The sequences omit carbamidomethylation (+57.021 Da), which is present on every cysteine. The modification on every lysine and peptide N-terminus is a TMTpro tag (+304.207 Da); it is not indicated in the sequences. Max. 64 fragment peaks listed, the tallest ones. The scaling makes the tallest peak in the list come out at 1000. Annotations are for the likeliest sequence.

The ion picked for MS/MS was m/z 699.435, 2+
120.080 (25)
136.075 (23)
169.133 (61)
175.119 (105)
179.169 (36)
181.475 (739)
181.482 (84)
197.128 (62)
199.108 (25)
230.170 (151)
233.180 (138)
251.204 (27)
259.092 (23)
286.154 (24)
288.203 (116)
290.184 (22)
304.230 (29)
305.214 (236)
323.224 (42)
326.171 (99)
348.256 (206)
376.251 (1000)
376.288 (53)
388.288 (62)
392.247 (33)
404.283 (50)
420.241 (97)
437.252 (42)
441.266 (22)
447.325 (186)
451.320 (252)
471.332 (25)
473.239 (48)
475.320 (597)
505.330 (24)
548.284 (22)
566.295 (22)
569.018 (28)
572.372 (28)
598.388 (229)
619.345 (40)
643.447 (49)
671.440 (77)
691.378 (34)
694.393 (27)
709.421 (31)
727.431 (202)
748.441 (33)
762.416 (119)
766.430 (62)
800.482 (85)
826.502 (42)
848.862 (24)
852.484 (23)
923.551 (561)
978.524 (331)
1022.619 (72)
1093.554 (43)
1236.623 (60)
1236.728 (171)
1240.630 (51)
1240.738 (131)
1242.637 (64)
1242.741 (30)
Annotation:
- 451.32: y1
- 598.39: y2
- 727.43: y3
- 826.50: y4
- 923.55: y5
- 1022.62: y6
- 376.25: b1
- 475.32: b2
- 572.37: b3
- 671.44: b4
- 800.48: b5
- 709.42: y3-H2O
- 348.26: a1
- 447.33: a2
- 643.45: a4
- 169.13: internal VP-CO
- 197.13: internal VP
- 326.17: internal PVE
- 473.24: internal PVEF
- 120.08: Imm-F
- 305.21: tag ion
Candidates:
1) AVPVEFK [very strong]
Modifications: only the fixed ones
Theoretical neutral mass: 1396.8575 Da
Intensity explained: 56%
Backbone bonds with an ion: 6 of 6
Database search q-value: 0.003
Organism: Mus musculus
Precursor neutral mass: 1396.855 Da
Stretches of unproven order: none

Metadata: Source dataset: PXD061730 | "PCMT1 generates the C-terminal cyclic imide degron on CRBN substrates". Species listed for the study: Homo sapiens and Mus musculus. Sample conditions: run type: fraction series; material: hippocampus; tmt channels: wild type and Crbn knockout mice (4 each); fraction: 14. Proteolysis: trypsin. Acquired on Orbitrap Eclipse with HCD.